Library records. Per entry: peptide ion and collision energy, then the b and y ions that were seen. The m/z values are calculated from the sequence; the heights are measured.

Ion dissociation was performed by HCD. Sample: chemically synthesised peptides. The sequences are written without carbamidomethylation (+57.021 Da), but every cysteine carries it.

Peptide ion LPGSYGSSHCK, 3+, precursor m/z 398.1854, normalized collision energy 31
147.113 : 29% y1+
211.144 : 10% b2+
222.605 : 9% y3++
266.121 : 16% y4++
307.143 : 52% y2+
309.637 : 9% y5++
338.148 : 11% y6++
419.679 : 37% y7++
444.202 : 31% y3+
463.195 : 19% y8++
491.706 : 71% y9++
518.261 : 4% b5+
531.234 : 47% y4+
540.232 : 85% y10++
618.266 : 31% y5+
675.288 : 100% y6+
838.351 : 30% y7+
925.383 : 21% y8+
982.405 : 45% y9+

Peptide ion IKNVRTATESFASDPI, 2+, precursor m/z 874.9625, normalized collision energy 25
229.155 : 100% y2+
242.186 : 2% b2+
344.182 : 13% y3+
356.229 : 1% b3+
431.214 : 2% y4+
502.251 : 3% y5+
550.807 : 3% b10++
611.399 : 3% b5+
624.341 : 6% b11++
659.859 : 14% b12++
703.375 : 9% b13++
760.889 : 82% b14++
783.484 : 3% b7+
809.415 : 8% b15++
818.420 : 3% y15++
884.531 : 2% b8+
1013.574 : 7% b9+
1100.606 : 3% b10+
1247.674 : 7% b11+
1318.711 : 9% b12+
1405.743 : 6% b13+
1507.739 : 2% y14+
1520.770 : 41% b14+

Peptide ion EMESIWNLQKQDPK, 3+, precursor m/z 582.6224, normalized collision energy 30
147.113 : 8% y1+
244.166 : 100% y2+
261.090 : 5% b2+
359.193 : 1% y3+
485.769 : 7% y8++
487.251 : 3% y4+
578.809 : 32% y9++
615.346 : 6% y5+
635.351 : 13% y10++
678.867 : 26% y11++
743.388 : 20% y12++
743.405 : 20% y6+
856.489 : 5% y7+
970.532 : 6% y8+
1156.611 : 4% y9+

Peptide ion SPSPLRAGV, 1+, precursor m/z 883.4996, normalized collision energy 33
185.092 : 32% b2+
272.124 : 17% b3+
369.177 : 25% b4+
402.246 : 24% y4+
482.261 : 25% b5+
612.383 : 56% y6+
638.362 : 100% b6+
699.415 : 44% y7+
709.399 : 26% b7+
766.421 : 29% b8+
796.468 : 22% y8+

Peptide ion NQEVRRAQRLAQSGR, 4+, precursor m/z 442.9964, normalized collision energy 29
175.119 : 22% y1+
232.140 : 14% y2+
243.109 : 33% b2+
319.172 : 87% y3+
372.151 : 16% b3+
380.211 : 28% b9+++
381.555 : 36% y10+++
392.215 : 31% b6++
394.230 : 8% y7++
433.589 : 11% y11+++
441.585 : 21% b11+++
447.231 : 75% y4+
458.260 : 20% y8++
466.611 : 100% y12+++
493.778 : 68% y9++
509.626 : 93% y13+++
513.282 : 20% b13+++
518.268 : 38% y5+
532.289 : 78% b14+++
552.312 : 43% y14+++
631.352 : 14% y6+
661.874 : 11% b11++

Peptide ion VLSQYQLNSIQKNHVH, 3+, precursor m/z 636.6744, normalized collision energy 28
156.077 : 38% y1+
213.160 : 29% b2+
255.145 : 5% y2+
300.192 : 4% b3+
392.204 : 3% y3+
428.250 : 1% b4+
481.762 : 2% y8++
506.247 : 4% y4+
538.783 : 4% y9++
591.314 : 2% b5+
595.325 : 9% y10++
659.355 : 13% y11++
719.372 : 2% b6+
740.886 : 40% y12++
762.401 : 7% y6+
804.916 : 10% y13++
827.439 : 3% b14++
848.432 : 100% y14++
875.485 : 3% y7+
876.973 : 1% b15++
904.974 : 13% y15++
962.517 : 3% y8+
1076.560 : 6% y9+
1189.644 : 4% y10+

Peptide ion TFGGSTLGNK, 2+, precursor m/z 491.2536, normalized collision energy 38
147.113 : 21% y1+
249.123 : 19% b2+
261.156 : 17% y2+
318.177 : 38% y3+
431.261 : 17% y4+
532.309 : 10% y5+
619.341 : 6% y6+
676.362 : 11% y7+
733.384 : 100% y8+
880.452 : 7% y9+

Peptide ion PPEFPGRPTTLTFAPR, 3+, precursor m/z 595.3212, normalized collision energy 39
172.108 : 2% y3++
175.119 : 23% y1+
195.113 : 6% b2+
272.172 : 12% y2+
296.166 : 3% y5++
324.155 : 8% b3+
343.209 : 7% y3+
391.203 : 2% b7++
471.224 : 5% b4+
490.277 : 9% y4+
502.282 : 2% y9++
580.333 : 3% y10++
591.325 : 13% y5+
597.319 : 2% b11++
608.844 : 5% y11++
647.843 : 2% b12++
657.370 : 90% y12++
704.409 : 6% y6+
721.377 : 2% b13++
730.904 : 100% y13++
795.425 : 58% y14++
805.457 : 5% y7+
843.952 : 92% y15++
906.504 : 4% y8+
1003.557 : 46% y9+

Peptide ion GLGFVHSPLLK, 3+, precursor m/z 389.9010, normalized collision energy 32
147.113 : 100% y1+
171.113 : 33% b2+
260.197 : 53% y2+
347.716 : 45% y6++
397.250 : 27% y7++
470.334 : 65% y4+
499.295 : 55% y9++
557.366 : 58% y5+
694.425 : 53% y6+
793.493 : 33% y7+